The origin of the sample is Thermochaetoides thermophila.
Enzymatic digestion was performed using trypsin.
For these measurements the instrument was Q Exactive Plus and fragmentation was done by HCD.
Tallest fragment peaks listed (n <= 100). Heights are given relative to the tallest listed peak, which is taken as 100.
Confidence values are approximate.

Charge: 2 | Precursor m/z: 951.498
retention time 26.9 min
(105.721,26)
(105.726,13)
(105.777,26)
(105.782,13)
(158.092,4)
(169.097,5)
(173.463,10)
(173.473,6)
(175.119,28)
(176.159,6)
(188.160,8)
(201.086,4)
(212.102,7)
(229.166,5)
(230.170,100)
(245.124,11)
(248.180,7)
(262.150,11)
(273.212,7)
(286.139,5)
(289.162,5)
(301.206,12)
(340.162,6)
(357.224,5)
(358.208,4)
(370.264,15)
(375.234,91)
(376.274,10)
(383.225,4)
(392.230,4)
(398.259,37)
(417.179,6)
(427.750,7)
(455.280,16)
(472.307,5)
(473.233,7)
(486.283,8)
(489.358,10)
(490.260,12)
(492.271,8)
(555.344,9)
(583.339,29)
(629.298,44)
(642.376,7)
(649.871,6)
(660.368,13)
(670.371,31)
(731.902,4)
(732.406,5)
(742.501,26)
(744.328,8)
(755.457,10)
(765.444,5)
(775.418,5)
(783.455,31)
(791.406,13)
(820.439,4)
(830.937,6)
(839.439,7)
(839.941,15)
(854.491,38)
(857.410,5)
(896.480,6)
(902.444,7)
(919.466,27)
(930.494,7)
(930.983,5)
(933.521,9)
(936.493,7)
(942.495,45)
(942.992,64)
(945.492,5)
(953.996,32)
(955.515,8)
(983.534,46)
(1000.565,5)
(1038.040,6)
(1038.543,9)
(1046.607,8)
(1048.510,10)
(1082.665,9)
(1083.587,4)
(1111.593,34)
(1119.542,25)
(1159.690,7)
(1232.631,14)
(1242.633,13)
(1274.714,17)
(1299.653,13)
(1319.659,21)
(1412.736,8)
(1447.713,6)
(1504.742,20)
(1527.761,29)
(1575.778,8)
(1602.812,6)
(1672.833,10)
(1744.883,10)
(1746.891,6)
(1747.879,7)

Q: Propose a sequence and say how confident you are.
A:
1) [TMT6plex]-PAGQSLAEQMGIDISR, 99%

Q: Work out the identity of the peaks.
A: {"158.092": "y1-NH3", "175.119": "y1", "201.086": "int. AE", "230.170": "whole tag", "245.124": "y2-NH3", "262.150": "y2", "286.139": "int. GID", "357.224": "y3-H2O", "358.208": "y3-NH3", "370.264": "a2", "375.234": "y3", "398.259": "b2", "417.179": "int. MGID", "455.280": "b3", "473.233": "y4-NH3", "490.260": "y4", "555.344": "a4", "583.339": "b4", "642.376": "a5", "660.368": "y6", "670.371": "b5", "755.457": "a6", "765.444": "b6-H2O", "783.455": "b6", "791.406": "y7", "854.491": "b7", "902.444": "y8-NH3", "919.466": "y8", "942.495": "precursor-H2O++", "942.992": "precursor-NH3++", "983.534": "b8", "1048.510": "y9", "1111.593": "b9", "1119.542": "y10", "1232.631": "y11", "1242.633": "b10", "1299.653": "b11", "1319.659": "y12", "1412.736": "b12", "1447.713": "y13", "1504.742": "y14", "1527.761": "b13", "1575.778": "y15"}

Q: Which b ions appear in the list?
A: b2, b3, b4, b5, b6, b7, b8, b9, b10, b11, b12 and b13.

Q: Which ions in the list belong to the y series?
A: y1, y2, y3, y4, y6, y7, y8, y9, y10, y11, y12, y13, y14 and y15.

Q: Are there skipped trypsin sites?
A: Zero.